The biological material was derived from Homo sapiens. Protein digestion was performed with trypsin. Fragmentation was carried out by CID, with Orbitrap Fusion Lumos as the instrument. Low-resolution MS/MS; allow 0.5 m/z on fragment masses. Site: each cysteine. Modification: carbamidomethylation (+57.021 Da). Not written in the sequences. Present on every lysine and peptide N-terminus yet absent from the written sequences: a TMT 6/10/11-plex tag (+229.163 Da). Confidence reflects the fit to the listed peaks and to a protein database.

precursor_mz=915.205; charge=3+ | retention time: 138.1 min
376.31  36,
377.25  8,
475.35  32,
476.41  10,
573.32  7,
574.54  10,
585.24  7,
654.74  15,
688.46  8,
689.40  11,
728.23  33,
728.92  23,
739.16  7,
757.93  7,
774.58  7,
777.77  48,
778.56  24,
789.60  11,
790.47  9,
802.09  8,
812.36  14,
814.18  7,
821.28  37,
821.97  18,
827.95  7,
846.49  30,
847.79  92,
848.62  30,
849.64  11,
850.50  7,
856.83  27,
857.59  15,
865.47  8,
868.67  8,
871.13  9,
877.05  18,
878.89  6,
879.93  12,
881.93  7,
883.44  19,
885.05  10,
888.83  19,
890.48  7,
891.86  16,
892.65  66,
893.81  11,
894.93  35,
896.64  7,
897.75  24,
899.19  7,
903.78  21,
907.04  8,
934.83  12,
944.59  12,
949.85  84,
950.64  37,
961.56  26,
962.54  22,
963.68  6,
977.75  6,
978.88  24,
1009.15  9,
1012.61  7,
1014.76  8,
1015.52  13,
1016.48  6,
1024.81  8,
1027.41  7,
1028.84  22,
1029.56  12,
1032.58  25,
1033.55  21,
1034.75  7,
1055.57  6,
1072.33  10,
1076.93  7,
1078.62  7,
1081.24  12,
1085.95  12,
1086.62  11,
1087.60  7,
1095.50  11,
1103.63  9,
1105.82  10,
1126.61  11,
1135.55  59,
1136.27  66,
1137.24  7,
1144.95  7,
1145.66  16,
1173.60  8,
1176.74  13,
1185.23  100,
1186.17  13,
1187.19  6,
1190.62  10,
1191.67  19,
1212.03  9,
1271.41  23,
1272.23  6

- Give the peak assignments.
  y1 +K 376.31 | y2 +V 475.35 | y3 +V 574.54 | y4 +N 688.46 | y5 +T 789.60 | y6 +G 846.49 | y7 +D 961.56 | y8 +A 1032.58 | y9 +A 1103.63 | y10 +S 1190.62 | b8++ 728.23 | b9++ +V 777.77 | b10++ +S 821.28 | b13++ +AAD 949.85 | b15++ +GT 1028.84 | b17++ +NV 1135.55 | y8-NH3 1015.52 | y9-NH3 1086.62 | y10-NH3 1173.60 | b11++ or y14++ 856.83 | y1 M+1 377.25 | y2 M+1 476.41 | y8-NH3 M+1 1016.48 | y9-NH3 M+1 1087.60

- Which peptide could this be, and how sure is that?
  KFSLPLYFVSAADGTNVVK (99%)

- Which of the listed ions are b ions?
  b8, b9, b10, b13, b15 and b17.

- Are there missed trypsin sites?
  No cut occurred after K1, so the count is 1.